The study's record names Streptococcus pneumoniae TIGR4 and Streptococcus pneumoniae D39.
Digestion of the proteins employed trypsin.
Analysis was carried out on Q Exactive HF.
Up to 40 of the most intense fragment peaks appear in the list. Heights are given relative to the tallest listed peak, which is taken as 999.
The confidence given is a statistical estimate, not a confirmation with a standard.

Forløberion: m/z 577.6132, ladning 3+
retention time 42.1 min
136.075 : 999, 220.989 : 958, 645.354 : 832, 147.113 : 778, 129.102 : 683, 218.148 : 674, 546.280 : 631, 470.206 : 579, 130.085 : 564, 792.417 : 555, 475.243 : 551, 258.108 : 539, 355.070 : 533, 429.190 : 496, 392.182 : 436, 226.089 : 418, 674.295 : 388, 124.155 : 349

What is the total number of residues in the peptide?
Number of residues: 17.

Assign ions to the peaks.
m/z 147.11: y1
m/z 218.15: y2
m/z 475.24: y5
m/z 546.28: y6
m/z 645.35: y7
m/z 792.42: y8
m/z 429.19: b4
m/z 674.30: b7
m/z 470.21: b9++
m/z 129.10: y1-H2O
m/z 130.09: y1-NH3
m/z 258.11: internal AGE
m/z 136.08: Imm-Y

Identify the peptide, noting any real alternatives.
YGAHGTSHQFVAGEAAK, 99%

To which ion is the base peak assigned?
You are looking at Imm-Y at m/z 136.075, which corresponds to the immonium ion of tyrosine.

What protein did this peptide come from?
Acetate kinase (ackA, Q04IC8, Streptococcus pneumoniae), residues 175 to 191.